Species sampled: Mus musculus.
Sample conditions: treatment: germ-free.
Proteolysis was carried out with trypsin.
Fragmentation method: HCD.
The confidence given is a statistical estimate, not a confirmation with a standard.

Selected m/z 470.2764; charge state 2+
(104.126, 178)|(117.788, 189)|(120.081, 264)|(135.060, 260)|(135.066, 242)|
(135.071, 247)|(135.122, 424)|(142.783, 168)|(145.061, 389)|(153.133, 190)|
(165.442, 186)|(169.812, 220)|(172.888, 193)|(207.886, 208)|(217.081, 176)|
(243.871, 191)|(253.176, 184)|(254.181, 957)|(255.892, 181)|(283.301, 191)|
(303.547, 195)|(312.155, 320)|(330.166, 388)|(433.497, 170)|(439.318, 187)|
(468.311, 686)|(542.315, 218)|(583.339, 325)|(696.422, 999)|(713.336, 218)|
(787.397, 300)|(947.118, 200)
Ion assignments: y1 +K[Label:13C(6)] 153.13; y2 +T 254.18; y4 +TL 468.31; y5 +D 583.34; y6 +L 696.42; b2 +SG 145.06; y1-H2O 135.12; LDT-H2O internal 312.16; LDT internal 330.17
Ranked matches:
  SGVLDTLTK[Label:13C(6)] (confident, 99%)
PTMs: a heavy SILAC label on K9 | Formula: C34[13C]6H72N10O15 | Precursor mass error: +0.3 ppm | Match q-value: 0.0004 | Species: Mus musculus | Order not shown by the fragments: S1-G2, T6-L7